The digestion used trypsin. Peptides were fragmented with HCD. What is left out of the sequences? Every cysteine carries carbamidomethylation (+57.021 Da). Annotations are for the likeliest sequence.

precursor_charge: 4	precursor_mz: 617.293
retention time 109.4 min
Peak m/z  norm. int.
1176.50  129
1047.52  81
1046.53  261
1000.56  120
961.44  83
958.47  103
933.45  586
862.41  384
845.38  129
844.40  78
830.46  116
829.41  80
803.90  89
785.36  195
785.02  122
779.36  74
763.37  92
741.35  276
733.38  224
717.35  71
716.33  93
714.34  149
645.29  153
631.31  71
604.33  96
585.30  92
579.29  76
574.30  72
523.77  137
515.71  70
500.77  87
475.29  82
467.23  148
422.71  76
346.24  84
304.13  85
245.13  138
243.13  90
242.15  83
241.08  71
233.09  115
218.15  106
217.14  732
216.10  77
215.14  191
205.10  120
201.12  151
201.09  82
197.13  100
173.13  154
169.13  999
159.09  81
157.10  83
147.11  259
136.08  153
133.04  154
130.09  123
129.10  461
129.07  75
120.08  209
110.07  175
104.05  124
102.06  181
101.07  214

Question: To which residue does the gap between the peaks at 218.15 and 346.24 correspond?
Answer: The step is 128.09; lysine (K) has residue mass 128.09 and matches it.

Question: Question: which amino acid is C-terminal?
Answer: Lysine (K).

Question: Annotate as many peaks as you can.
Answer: 147.11 y_1; 218.15 y_2; 346.24 y_3; 475.29 y_4; 604.33 y_5; 733.38 y_6; 862.41 y_7; 933.45 y_8; 467.23 y_8^2+; 1046.53 y_9; 523.77 y_9^2+; 631.31 y_11^2+; 741.35 y_19^3+; 785.02 y_20^3+; 245.13 b_2; 958.47 b_8; 129.10 y_1-H2O; 130.09 y_1-NH3; 201.12 y_2-NH3; 844.40 y_7-H2O; 845.38 y_7-NH3; 422.71 y_7-H2O^2+; 579.29 y_10-NH3^2+; 217.14 a_2; 201.09 int AE; 216.10 int SQ; 242.15 int QL; 101.07 Imm-Q; 102.06 Imm-E; 104.05 Imm-M; 133.04 Imm-C(cam); 785.36 y_20^3+ isotope

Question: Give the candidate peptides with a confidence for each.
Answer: LMEDRIAECSSQLAEEEEKAK
Probability correct: 99%

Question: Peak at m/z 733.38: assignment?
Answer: m/z 733.38 corresponds to y_6, i.e. the last 6 residues (EEEKAK), charge 1+.

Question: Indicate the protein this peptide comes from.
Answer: Myosin-10 (MYH10, P35580), residues 1003 to 1023.

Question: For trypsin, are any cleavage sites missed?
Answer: No cut occurred after R5 and K19, so the count is 2.